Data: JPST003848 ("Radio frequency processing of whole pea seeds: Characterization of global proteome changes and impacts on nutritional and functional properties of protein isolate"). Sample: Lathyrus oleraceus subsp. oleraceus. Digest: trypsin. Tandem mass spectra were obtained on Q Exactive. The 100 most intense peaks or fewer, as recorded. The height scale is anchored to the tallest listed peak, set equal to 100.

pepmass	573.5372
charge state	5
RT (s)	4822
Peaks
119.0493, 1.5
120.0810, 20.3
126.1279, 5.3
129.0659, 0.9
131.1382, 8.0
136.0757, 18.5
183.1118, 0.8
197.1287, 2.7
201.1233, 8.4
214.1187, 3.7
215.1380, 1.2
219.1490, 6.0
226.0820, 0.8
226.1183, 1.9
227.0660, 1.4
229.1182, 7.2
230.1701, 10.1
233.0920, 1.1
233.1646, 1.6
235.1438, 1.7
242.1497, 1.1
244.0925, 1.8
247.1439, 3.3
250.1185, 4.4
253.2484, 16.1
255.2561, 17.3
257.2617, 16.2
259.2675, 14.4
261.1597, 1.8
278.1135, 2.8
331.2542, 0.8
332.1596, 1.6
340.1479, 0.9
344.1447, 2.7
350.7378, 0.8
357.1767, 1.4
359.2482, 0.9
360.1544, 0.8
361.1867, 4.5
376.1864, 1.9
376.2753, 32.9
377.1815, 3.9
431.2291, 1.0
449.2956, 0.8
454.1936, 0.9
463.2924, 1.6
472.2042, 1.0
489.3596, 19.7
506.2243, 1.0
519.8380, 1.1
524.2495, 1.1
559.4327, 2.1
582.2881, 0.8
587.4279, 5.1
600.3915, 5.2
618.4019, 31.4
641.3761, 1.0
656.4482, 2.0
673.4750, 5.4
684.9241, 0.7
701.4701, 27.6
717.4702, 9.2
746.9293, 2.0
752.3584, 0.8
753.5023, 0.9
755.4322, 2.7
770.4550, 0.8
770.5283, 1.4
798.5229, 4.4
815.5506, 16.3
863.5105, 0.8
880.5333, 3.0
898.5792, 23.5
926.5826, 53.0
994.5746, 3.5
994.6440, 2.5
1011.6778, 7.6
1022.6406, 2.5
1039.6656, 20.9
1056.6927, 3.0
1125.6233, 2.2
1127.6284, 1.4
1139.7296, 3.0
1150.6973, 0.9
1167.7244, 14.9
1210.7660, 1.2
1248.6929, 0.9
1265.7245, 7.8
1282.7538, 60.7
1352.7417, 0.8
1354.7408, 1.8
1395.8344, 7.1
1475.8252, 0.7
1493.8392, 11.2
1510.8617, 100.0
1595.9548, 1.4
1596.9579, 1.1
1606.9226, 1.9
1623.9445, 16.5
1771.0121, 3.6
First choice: [TMT6plex]-K[TMT6plex]NPQLQDLDIFVNYVEIK[TMT6plex]
ID confidence: very strong
Monoisotopic mass: 2862.6464 Da; Precursor error: +1.1 ppm; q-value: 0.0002; Observed mass: 2862.650 Da; Order not fixed by the main ion series: none
Peak annotations:
* 376.2753 = y1
* 489.3596 = y2
* 618.4019 = y3
* 717.4702 = y4
* 880.5333 = y5
* 994.5746 = y6
* 587.4279 = b1
* 701.4701 = b2
* 798.5229 = b3
* 926.5826 = b4
* 1039.6656 = b5
* 1167.7244 = b6
* 1282.7538 = b7
* 1395.8344 = b8
* 1510.8617 = b9
* 1623.9445 = b10
* 1771.0121 = b11
* 359.2482 = y1-NH3
* 600.3915 = y3-H2O
* 863.5105 = y5-NH3
* 1022.6406 = b5-NH3
* 1150.6973 = b6-NH3
* 1265.7245 = b7-NH3
* 1493.8392 = b9-NH3
* 746.9293 = b9-H2O(2+)
* 1606.9226 = b10-NH3
* 559.4327 = a1
* 673.4750 = a2
* 770.5283 = a3
* 1139.7296 = a6
* 1595.9548 = a10
* 201.1233 = int DL-CO
* 214.1187 = int VN
* 219.1490 = int FV-CO
* 226.1183 = int PQ
* 229.1182 = int DL
* 233.1646 = int IF-CO
* 242.1497 = int QL
* 244.0925 = int QD
* 247.1439 = int FV
* 250.1185 = int NY-CO
* 261.1597 = int IF
* 278.1135 = int NY
* 344.1447 = int DLD
* 357.1767 = int LQD
* 361.1867 = int FVN
* 376.1864 = int DIF
* 377.1815 = int VNY
* 472.2042 = int QDLD
* 506.2243 = int NYVE
* 524.2495 = int FVNY
* 582.2881 = int PQLQD
* 120.0810 = imm F
* 136.0757 = imm Y
* 230.1701 = whole tag
* 126.1279 = tag reporter
* 131.1382 = tag reporter
* 1596.9579 = a10+i